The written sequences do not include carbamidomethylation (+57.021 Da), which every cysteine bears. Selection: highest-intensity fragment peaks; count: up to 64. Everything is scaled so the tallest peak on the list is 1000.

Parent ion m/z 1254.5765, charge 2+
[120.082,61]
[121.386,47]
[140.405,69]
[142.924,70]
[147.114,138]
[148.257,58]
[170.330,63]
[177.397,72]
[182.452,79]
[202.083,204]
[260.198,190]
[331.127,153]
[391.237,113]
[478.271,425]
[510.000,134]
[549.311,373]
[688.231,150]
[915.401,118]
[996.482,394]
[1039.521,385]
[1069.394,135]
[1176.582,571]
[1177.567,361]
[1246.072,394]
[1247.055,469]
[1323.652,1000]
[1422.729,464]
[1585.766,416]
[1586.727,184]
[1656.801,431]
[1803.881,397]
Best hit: NSEADGMFAYVFHDEFVASMIK [confident]
Mods: none
Molecular formula: C113H162N26O35S2
Calculated mass: 2507.1137 Da
Mass error: +9.8 ppm
Intensity explained: 79%
Cleavages seen: 15 of 21
From protein: Plexin-A4 (PLXNA4, Q9HCM2)
Taxon: Homo sapiens
Observed mass: 2507.138 Da
Stretches of unproven order: N1-S2, A4-D5, G6-M7, D14-V17
Marked peaks:
[120.082,61] "immonium F"
[121.386,47] "?"
[140.405,69] "?"
[142.924,70] "?"
[147.114,138] "y1"
[148.257,58] "?"
[170.330,63] "?"
[177.397,72] "?"
[182.452,79] "?"
[202.083,204] "b2"
[260.198,190] "y2"
[331.127,153] "b3"
[391.237,113] "y3"
[478.271,425] "y4"
[510.000,134] "?"
[549.311,373] "y5"
[688.231,150] "b7-NH3"
[915.401,118] "?"
[996.482,394] "y17^2"
[1039.521,385] "y9"
[1069.394,135] "b10-NH3"
[1176.582,571] "y10"
[1177.567,361] "?"
[1246.072,394] "precursor-NH3^2"
[1247.055,469] "?"
[1323.652,1000] "y11"
[1422.729,464] "y12"
[1585.766,416] "y13"
[1586.727,184] "?"
[1656.801,431] "y14"
[1803.881,397] "y15"

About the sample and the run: organism=Homo sapiens. Proteins were proteolysed with trypsin. Peptides were fragmented with HCD.